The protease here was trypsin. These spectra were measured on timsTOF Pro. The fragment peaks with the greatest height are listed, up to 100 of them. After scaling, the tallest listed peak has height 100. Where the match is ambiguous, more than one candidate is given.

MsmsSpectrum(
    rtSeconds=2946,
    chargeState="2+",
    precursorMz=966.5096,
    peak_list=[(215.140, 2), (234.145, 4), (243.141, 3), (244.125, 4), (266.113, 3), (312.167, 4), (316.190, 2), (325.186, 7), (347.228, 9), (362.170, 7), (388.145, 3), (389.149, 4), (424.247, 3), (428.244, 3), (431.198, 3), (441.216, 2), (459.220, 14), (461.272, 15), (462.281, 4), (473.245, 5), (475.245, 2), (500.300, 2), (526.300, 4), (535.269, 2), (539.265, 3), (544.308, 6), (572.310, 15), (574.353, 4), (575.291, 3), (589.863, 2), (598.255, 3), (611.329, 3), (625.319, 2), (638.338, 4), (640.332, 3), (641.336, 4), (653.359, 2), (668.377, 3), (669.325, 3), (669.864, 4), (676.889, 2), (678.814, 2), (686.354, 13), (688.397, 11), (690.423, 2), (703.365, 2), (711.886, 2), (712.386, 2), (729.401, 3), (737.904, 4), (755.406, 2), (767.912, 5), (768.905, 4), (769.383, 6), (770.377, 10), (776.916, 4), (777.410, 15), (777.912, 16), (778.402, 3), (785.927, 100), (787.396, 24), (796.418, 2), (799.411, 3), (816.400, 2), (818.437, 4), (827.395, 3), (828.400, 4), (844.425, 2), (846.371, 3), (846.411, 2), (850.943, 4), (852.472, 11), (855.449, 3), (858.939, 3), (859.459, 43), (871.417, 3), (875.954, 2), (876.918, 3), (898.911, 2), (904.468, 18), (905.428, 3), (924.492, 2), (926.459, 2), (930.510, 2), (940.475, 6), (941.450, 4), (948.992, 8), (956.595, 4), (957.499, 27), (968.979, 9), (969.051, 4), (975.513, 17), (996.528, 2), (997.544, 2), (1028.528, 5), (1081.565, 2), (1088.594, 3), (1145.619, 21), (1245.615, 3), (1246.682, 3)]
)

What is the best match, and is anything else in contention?
VDFPLNTGLASENLNLSK (very high, 99%)

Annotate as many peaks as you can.
785.93 [y15²⁺], 859.46 [y16²⁺], 957.50 [b9], 787.40 [b7], 1145.62 [y11], 904.47 [y8], 975.51 [y9], 777.91 [y15-NH3²⁺ M+1], 572.31 [b5], 777.41 [y15-NH3²⁺], 461.27 [y4], 459.22 [b4], 686.35 [b6], 688.40 [y6], 770.38 [b7-NH3], 347.23 [y3], 362.17 [b3], 325.19 [PLN internal], 940.48 [b9-NH3], 769.38 [b7-H2O], 1028.53 [b10], 850.94 [y16-NH3²⁺], 234.15 [y2], 574.35 [y5], 776.92 [y15-H2O²⁺], 1088.59 [y10], 827.40 [b8-NH3], 669.33 [b6-NH3], 1246.68 [y12], 441.22 [b4-H2O], 844.43 [b8]

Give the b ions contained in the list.
b3, b4, b5, b6, b7, b8, b9 and b10.

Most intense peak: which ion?
The m/z 785.927 peak is y15²⁺, meaning the last 15 residues (PLNTGLASENLNLSK), charge 2+.

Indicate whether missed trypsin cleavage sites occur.
It has none.